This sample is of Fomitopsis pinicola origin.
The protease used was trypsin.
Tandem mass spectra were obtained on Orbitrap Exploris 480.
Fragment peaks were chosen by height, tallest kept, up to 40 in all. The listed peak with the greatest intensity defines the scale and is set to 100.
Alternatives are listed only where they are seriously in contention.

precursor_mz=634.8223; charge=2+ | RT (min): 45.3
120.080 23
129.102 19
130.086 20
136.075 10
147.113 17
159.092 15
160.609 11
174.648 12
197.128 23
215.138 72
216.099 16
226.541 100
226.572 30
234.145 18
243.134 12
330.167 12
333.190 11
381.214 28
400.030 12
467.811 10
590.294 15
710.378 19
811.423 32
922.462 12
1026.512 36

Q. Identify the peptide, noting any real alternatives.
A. ELSQTSLEFSK [very high, 99%]

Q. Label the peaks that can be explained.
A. 120.080: F immonium, 129.102: y1-H2O, 130.086: y1-NH3, 147.113: y1, 215.138: a2, 216.099: int(SQ), 234.145: y2, 243.134: b2, 330.167: b3, 381.214: y3, 710.378: y6, 811.423: y7, 922.462: y8-NH3, 1026.512: y9

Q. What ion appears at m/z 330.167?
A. The ion observed at m/z 330.167 is b3. It represents the first 3 residues (ELS), charge 1+.